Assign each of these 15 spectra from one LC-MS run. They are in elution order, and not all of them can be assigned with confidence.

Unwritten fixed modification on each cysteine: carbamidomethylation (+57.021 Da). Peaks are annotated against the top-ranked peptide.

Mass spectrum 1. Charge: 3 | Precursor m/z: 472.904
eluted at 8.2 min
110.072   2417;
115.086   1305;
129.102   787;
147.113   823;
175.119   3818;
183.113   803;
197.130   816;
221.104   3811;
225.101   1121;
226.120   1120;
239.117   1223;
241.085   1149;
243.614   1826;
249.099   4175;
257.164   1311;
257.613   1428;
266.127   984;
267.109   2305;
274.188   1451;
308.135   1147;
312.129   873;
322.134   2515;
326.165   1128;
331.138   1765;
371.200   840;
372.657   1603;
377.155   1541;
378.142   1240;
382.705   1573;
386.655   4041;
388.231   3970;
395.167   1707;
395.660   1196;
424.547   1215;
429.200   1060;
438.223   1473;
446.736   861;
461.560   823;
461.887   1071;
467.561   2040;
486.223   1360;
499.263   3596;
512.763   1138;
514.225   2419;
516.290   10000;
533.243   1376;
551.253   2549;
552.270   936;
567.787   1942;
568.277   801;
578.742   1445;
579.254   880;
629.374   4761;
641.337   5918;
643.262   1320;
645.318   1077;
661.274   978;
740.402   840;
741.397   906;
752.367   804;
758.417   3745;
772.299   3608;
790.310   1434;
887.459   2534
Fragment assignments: none made
Proposed peptides: no confident match

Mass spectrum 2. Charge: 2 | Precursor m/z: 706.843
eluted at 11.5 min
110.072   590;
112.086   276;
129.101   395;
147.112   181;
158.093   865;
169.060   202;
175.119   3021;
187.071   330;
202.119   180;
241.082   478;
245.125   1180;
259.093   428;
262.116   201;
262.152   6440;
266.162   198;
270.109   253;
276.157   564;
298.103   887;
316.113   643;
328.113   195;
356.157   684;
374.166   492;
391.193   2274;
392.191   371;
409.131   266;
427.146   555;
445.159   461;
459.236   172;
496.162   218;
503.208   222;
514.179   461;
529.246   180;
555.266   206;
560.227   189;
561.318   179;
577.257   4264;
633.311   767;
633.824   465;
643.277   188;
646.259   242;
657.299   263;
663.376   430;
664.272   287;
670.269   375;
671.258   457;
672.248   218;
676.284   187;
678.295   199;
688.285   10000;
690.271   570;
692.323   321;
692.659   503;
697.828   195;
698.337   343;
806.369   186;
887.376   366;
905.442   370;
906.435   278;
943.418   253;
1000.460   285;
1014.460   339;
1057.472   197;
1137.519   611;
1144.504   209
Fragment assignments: y2 +KE = 276.16, y6 = 806.37, y7 +H = 943.42, y8 +A = 1014.46, y11^2+ +GLE = 657.30, b8 = 887.38, b9 +I = 1000.46, b10 +H = 1137.52, b11^2+ +K = 633.31, a2 = 129.10, precursor-H2O^2+ = 697.83, precursor-NH3^2+ = 698.34, imm H = 110.07
Proposed peptides:
1. VGLEAHEEIHKE, carrying a sodium ion in place of a proton (+21.982 Da) at an undetermined site: tentative, 40%
2. another sequence or form: tentative, 60%

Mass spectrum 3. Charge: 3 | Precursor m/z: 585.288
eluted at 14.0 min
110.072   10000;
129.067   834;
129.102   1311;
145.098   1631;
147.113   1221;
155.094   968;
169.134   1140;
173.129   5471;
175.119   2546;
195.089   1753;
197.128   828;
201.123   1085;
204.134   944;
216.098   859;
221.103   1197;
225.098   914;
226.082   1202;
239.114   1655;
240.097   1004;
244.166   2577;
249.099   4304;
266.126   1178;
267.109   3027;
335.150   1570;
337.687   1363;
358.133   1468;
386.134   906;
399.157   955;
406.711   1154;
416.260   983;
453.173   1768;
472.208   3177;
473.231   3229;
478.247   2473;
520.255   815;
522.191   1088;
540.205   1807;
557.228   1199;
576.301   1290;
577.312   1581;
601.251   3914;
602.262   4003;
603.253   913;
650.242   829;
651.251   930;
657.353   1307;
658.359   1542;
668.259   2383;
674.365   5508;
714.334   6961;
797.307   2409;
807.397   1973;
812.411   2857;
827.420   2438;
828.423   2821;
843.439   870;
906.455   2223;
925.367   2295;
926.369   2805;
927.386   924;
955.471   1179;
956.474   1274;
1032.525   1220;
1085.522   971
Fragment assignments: y1 +R = 175.12, y2 +C = 335.15, y4 +HE = 601.25, y5 +I = 714.33, b4 = 472.21, b8 = 812.41, a2 = 201.12, imm H = 110.07
Proposed peptides:
1. EVQDAVLGQ[Deamidated]PIHECR picked at isotope +2: doubtful, 15%
2. EVQDAVLGQPIHECR picked at isotope +3: doubtful, 10%
3. another sequence or form: leaning, 75%

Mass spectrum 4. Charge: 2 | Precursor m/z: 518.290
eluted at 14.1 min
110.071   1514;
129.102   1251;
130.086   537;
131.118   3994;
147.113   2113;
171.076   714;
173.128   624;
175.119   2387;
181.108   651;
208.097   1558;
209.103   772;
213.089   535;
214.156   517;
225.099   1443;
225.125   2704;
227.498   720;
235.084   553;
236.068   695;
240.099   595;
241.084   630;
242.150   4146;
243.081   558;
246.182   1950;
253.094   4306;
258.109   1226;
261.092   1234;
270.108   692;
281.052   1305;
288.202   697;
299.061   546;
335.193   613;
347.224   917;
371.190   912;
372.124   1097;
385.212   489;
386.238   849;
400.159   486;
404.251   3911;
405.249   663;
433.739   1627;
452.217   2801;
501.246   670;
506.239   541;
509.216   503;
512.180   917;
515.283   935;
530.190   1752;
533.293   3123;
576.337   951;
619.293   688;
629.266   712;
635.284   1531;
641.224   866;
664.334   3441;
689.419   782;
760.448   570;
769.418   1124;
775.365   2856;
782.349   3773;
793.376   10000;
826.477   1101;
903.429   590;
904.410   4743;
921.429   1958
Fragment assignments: y1 +K = 147.11, y3 +TS = 335.19, y5 +IQ = 576.34, y6 +L = 689.42, y7 +A = 760.45, y1-H2O = 129.10, y1-NH3 = 130.09, b3-H2O = 258.11
Proposed peptides:
1. SSTALIQTSK: fairly confident, 85%
2. another sequence or form: doubtful, 15%

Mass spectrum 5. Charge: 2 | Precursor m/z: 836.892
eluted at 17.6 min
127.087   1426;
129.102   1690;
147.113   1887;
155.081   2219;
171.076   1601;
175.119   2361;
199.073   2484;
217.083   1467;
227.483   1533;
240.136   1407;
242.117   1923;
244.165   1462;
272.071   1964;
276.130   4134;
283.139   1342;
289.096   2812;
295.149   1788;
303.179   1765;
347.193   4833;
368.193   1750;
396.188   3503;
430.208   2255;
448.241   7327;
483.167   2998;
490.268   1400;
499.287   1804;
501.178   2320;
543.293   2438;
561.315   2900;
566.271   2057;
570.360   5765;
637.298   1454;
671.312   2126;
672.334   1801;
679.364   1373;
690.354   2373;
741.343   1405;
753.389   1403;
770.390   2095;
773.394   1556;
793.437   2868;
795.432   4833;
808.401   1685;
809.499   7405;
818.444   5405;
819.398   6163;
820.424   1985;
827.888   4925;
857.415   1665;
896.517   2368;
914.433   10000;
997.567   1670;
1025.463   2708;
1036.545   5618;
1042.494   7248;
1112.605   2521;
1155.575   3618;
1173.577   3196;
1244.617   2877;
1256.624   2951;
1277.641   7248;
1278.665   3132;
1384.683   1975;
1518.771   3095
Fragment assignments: none made
Proposed peptides: no confident match

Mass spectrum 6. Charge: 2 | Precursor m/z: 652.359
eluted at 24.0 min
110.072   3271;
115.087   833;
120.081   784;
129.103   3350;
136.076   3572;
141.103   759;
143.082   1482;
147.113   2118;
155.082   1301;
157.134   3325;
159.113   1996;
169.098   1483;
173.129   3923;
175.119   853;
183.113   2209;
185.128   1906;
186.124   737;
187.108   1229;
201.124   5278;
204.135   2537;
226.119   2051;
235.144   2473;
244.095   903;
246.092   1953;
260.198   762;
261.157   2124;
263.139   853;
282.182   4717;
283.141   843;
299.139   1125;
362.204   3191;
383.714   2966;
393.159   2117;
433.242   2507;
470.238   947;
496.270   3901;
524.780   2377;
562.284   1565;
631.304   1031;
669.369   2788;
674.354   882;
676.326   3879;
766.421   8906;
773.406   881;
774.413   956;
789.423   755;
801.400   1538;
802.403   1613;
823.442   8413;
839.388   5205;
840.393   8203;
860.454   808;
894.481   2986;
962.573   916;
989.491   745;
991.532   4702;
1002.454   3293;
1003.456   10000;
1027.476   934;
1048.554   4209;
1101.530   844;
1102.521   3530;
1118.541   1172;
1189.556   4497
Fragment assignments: y1 +R = 175.12, y7 = 669.37, y8 +P = 766.42, y8^2+ = 383.71, y9 +G = 823.44, y10 +A = 894.48, y11 +P = 991.53, y11^2+ = 496.27, y12 +G = 1048.55, y12^2+ = 524.78, b2 +AA = 143.08, b10 = 789.42, a2 = 115.09, int. GPA = 226.12, int. GPAG = 283.14
Proposed peptides:
1. AALGPAGPPGGP[Oxidation]GLR: tentative, 40%
2. AALGPAGPP[Oxidation]GGPGLR: doubtful, 30%
3. another sequence or form: doubtful, 30%

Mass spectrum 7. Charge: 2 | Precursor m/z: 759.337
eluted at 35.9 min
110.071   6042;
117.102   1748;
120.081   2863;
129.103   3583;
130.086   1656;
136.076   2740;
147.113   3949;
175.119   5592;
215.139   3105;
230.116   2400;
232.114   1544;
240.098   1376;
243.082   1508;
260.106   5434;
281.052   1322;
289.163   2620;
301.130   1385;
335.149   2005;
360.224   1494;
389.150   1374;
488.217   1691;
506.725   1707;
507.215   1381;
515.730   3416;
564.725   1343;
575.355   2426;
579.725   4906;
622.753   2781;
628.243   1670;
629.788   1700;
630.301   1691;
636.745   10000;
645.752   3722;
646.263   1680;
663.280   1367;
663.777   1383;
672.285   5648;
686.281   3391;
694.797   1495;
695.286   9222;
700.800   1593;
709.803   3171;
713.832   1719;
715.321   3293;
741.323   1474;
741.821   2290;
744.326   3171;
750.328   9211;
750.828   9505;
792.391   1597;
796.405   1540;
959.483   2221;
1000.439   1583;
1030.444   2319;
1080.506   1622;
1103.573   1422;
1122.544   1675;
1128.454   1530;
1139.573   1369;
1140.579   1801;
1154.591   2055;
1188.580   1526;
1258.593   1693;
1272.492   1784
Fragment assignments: y1 +K = 147.11, y3 +NV = 360.22, y9^2+ = 515.73, y11^2+ +LD = 629.79, y12^2+ +C = 709.80, b2 +VC = 260.11, b4 +LD = 488.22, b11 = 1272.49, y1-H2O = 129.10, y1-NH3 = 130.09, y9-H2O^2+ = 506.73, y9-NH3^2+ = 507.22, y10-NH3 = 1128.45, y10-NH3^2+ = 564.73, y12-H2O^2+ = 700.80, a2 = 232.11, precursor-H2O^2+ = 750.33, precursor-NH3^2+ = 750.83, int. CLD = 389.15, imm Y = 136.08
Proposed peptides:
1. VCLDLSPGYDNVK, carrying a potassium ion in place of a proton (+37.956 Da) at an undetermined site: fairly confident, 90%

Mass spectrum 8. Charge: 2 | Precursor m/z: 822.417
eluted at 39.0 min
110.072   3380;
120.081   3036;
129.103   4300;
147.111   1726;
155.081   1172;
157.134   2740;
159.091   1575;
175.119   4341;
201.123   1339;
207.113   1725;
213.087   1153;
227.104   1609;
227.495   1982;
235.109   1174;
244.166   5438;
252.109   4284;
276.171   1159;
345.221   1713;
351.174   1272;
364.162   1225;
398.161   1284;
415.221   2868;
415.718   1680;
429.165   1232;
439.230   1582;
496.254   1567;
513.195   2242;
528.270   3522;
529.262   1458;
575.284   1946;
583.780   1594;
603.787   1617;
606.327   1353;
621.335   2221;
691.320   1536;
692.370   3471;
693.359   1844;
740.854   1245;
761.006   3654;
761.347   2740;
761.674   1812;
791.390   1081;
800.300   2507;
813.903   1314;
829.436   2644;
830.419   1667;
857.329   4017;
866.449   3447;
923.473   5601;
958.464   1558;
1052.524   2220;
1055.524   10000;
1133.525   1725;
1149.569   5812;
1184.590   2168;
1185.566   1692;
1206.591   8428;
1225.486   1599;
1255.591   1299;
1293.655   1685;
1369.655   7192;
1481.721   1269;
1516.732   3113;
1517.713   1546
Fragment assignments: none made
Proposed peptides: not identified

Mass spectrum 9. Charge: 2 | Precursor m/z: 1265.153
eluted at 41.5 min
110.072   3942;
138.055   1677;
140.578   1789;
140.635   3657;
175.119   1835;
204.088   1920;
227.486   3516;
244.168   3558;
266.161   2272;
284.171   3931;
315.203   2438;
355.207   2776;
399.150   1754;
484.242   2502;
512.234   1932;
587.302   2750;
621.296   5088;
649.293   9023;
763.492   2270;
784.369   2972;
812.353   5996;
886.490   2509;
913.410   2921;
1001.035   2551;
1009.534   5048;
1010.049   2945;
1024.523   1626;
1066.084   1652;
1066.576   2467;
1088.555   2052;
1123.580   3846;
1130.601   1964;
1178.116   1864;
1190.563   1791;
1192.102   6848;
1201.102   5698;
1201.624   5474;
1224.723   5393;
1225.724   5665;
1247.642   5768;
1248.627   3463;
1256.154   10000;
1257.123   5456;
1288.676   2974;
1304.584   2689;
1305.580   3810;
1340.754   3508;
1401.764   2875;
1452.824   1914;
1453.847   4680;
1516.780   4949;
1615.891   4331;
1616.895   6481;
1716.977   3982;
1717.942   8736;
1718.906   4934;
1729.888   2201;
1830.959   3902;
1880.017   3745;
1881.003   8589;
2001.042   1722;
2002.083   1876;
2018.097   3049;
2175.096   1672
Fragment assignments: y2 +HK = 284.17, y3 +A = 355.21, y7 = 763.49, y11 = 1224.72, y13 +LD = 1452.82, y14 +Y = 1615.89, y15 +T = 1716.98, y16 +Y = 1880.02, b4 = 399.15, b5 +L = 512.23, b6 +H = 649.29, b7 +Y = 812.35, b8 +T = 913.41, b11 +YLD = 1304.58, y2-H2O = 266.16, a5 = 484.24, a6 = 621.30, precursor-NH3^2+ = 1256.15, imm H = 110.07, y11 13C = 1225.72, b11 13C = 1305.58, y14 13C = 1616.90
Proposed peptides:
1. GPDELHYTYLDTFGRPVIVAHK picked at isotope +1: fairly confident, 90%

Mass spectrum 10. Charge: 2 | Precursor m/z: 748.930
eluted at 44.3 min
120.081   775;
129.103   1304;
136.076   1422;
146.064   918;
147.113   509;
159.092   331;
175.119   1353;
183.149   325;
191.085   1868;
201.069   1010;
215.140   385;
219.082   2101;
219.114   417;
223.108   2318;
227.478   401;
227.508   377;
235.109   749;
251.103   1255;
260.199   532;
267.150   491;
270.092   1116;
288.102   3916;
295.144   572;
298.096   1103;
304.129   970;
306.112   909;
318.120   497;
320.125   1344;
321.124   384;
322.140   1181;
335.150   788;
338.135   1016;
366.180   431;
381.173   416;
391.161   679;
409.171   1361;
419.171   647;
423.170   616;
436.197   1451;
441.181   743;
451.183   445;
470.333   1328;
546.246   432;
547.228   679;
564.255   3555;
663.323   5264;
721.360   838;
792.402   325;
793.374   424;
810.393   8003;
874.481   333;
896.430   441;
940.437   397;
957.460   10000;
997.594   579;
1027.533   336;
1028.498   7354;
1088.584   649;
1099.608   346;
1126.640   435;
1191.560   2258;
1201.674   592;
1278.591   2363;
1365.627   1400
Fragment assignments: y1 +K = 147.11, y2 +L = 260.20, y4 +PI = 470.33, y9 = 997.59, y10 +E = 1126.64, b9 = 1027.53, y1-H2O = 129.10, b8-H2O = 896.43, a2 = 215.14
Proposed peptides:
1. ELKEN[Deamidated]GELLPILK: doubtful, 30%
2. another sequence or form: leaning, 70%

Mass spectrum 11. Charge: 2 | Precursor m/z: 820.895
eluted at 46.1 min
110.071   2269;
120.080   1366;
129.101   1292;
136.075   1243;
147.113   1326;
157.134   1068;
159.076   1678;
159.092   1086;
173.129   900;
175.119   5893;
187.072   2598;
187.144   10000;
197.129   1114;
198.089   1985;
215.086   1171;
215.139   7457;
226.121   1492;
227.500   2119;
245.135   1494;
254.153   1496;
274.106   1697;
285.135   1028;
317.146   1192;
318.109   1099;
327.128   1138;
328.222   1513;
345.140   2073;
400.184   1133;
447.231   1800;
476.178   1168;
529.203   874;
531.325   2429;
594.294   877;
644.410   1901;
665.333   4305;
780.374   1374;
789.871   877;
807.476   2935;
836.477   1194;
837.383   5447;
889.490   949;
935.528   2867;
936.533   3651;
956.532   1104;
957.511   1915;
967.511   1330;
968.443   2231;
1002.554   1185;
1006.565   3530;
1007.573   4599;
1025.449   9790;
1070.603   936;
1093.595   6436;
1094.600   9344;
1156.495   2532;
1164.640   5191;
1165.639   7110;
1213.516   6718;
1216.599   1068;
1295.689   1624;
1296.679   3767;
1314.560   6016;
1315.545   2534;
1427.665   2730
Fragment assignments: y1 +R = 175.12, y5 = 531.33, y6 +I = 644.41, y7 +Y = 807.48, y8 +Q = 935.53, y9 +A = 1006.57, y10 +S = 1093.60, y11 +A = 1164.64, y12 +M = 1295.69, b2 +AS = 159.08, b4 +GE = 345.14, b5 +M = 476.18, b3-H2O = 198.09, b4-H2O = 327.13, b6-H2O = 529.20, a4 = 317.15, int. GEM = 318.11, imm Y = 136.08, y8 13C = 936.53, y9 13C = 1007.57, y10 13C = 1094.60, y11 13C = 1165.64
Proposed peptides:
1. ASGEMASAQYITAALR picked at isotope +1: fairly confident, 90%

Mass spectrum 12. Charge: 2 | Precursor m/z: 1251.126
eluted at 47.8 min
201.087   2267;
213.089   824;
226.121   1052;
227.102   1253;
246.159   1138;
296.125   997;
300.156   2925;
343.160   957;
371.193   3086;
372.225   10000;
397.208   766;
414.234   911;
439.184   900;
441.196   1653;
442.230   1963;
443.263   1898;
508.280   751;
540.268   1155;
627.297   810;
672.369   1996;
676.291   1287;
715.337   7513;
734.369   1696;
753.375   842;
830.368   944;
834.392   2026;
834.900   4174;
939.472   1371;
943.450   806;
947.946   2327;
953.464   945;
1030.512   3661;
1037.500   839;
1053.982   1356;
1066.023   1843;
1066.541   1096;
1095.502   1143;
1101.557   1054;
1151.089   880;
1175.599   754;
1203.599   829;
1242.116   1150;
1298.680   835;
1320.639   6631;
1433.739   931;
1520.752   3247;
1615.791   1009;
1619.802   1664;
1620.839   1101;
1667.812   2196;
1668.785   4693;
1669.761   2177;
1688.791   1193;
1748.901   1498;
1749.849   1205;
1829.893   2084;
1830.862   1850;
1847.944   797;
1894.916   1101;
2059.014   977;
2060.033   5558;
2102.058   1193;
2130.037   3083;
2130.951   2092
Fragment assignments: y4 = 372.23, y5 +A = 443.26, y7 +TQ = 672.37, y10 +E[Cation:Na]VD = 1037.50, y13 +PSV = 1320.64, y14 +L = 1433.74, y15 +S = 1520.75, y16 +V = 1619.80, y17 +E = 1748.90, y18 +V = 1847.94, y20 +PD = 2060.03, y20^2+ = 1030.51, y21^2+ +A = 1066.02, y22^2+ +A = 1101.56, y23^2+ +V = 1151.09, b2 +AE = 201.09, b3 +V = 300.16, b4 +A = 371.19, b5 +A = 442.23, b8 +PDV = 753.38, b16 = 1615.79, b18 +VD = 1829.89, b20 +TQ = 2059.01, b21 +A = 2130.04, a5 = 414.23, precursor-H2O^2+ = 1242.12, int. PD = 213.09, int. APG = 226.12, int. PDVE = 441.20, int. PDVEV = 540.27, int. PDVEVS = 627.30
Proposed peptides:
1. AEVAAPDVEVSLPSVEVDTQAPGAK with a sodium ion in place of a proton (+21.982 Da); the site is not settled: fairly confident, 90%

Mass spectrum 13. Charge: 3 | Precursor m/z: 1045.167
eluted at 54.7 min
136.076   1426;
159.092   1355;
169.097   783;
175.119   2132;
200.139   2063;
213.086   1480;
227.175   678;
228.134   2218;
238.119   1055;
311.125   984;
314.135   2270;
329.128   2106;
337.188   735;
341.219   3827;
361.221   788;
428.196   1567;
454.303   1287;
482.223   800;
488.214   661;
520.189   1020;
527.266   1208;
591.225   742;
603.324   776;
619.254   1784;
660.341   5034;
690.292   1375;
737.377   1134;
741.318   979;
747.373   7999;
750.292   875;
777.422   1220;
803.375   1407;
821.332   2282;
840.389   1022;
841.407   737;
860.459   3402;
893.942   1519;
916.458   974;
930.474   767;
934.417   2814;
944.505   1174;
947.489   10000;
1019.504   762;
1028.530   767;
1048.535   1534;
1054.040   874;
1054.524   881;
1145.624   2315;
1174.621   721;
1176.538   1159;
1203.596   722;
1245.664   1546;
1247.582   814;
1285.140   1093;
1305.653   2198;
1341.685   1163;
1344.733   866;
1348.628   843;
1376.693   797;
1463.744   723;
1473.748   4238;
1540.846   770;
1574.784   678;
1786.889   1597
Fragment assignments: none made
Proposed peptides: no reliable match

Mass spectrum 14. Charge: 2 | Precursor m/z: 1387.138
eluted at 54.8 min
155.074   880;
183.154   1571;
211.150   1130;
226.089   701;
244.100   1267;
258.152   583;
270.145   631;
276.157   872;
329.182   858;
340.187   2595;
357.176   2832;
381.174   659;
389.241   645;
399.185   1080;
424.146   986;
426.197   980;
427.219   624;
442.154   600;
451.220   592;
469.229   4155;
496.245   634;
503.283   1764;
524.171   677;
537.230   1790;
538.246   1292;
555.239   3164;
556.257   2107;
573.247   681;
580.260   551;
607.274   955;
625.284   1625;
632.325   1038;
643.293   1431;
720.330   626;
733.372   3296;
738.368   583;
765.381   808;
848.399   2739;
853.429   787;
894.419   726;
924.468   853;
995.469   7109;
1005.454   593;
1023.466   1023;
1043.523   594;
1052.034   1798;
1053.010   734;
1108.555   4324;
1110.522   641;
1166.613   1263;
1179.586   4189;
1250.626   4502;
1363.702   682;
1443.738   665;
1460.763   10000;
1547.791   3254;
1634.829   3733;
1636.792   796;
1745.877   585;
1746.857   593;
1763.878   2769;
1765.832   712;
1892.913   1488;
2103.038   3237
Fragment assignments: y2 +EK = 276.16, y3 +L = 389.24, y4 +N = 503.28, y5 +E = 632.33, y6 +T = 733.37, y7 +D = 848.40, y8 +F = 995.47, y9 +I = 1108.56, y10 +A = 1179.59, y11 +A = 1250.63, y12 +I = 1363.70, y13 +P = 1460.76, y14 +S = 1547.79, y15 +S = 1634.83, y16 +E = 1763.88, y17 +E = 1892.91, y19 +PL = 2103.04, y19^2+ = 1052.03, y13-NH3 = 1443.74, y16-H2O = 1745.88, y16-NH3 = 1746.86, y19-NH3^2+ = 1043.52, b4-H2O = 357.18, b5-H2O = 524.17, b6-H3PO4 = 573.25, int. EPL = 340.19, int. EPLE = 469.23, int. PLEESS = 643.29
Proposed peptides:
1. SSSLS[Phospho]EPLEESSPIAAIFDTENLEK: tentative, 40%
2. SSS[Phospho]LSEPLEESSPIAAIFDTENLEK: doubtful, 25%
3. SS[Phospho]SLSEPLEESSPIAAIFDTENLEK: doubtful, 15%
4. S[Phospho]SSLSEPLEESSPIAAIFDTENLEK: doubtful, 15%

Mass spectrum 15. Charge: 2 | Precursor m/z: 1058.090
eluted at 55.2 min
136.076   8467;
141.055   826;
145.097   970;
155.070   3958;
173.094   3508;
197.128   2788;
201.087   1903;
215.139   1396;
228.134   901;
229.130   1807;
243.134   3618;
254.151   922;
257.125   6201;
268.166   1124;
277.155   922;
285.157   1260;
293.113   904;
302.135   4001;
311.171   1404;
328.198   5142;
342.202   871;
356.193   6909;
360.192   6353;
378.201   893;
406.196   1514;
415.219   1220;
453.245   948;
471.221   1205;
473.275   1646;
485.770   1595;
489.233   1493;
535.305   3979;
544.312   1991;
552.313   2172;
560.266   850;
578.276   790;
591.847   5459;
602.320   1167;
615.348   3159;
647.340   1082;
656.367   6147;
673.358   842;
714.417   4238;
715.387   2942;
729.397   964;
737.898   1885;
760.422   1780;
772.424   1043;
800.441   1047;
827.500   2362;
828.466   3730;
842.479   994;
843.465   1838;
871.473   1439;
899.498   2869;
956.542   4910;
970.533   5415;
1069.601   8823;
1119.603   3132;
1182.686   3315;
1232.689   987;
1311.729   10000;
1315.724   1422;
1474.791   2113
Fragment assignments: y13^2+ = 772.42, b3 +VLE = 342.20, b7 = 828.47, b10 +LLQ = 1182.69, b10^2+ = 591.85, b11 +E = 1311.73, b11^2+ = 656.37, b17^2+ = 970.53
Proposed peptides:
1. VLETKWALLQEQGSRTVR picked at isotope +1: tentative, 40%
2. another sequence or form: tentative, 60%

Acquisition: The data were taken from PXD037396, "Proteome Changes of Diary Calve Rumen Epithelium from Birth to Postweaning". Sample source (organism): Bos taurus. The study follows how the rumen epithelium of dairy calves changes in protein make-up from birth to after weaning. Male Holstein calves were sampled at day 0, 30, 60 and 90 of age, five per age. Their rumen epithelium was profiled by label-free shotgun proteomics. Rumen epithelium ground in liquid nitrogen, lysed in urea buffer, reduced, alkylated, acetone precipitated, trypsin digested and C18 desalted. Label-free nanoLC-MS/MS on a C18 column with a Q Exactive HF, data-dependent top-40 HCD. The digest was prepared with trypsin. Instrument: Q Exactive HF; fragmentation: HCD.